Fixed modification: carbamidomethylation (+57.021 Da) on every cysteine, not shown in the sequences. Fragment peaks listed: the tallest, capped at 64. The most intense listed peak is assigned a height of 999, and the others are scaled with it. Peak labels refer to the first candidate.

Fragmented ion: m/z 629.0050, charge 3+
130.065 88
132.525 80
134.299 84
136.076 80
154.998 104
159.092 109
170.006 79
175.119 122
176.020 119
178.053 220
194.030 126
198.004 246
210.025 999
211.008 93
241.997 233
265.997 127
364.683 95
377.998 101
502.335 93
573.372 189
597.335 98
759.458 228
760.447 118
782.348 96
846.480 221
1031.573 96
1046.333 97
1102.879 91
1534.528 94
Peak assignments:
| m/z | ion |
|---|---|
| 175.119 | y1 |
| 502.335 | y4 |
| 573.372 | y5 |
| 759.458 | y6 |
| 846.480 | y7 |
| 1031.573 | y9 |
| 159.092 | W immonium |
Top hit: KWLNSPQGQSWALTLR
Est. probability: 0.90
PTMs: none
Elemental formula: C86H133N25O23
Calculated mass: 1884.0006 Da
Matched intensity: 23%
Backbone bonds with an ion: 6 of 15
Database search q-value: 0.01
Neutral mass: 1883.993 Da

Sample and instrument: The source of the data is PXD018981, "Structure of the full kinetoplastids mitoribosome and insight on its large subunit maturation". The study's record names Leishmania tarentolae and Trypanosoma cruzi cruzi. Peptides were generated by digestion with trypsin. What were the spectra measured on? Q Exactive.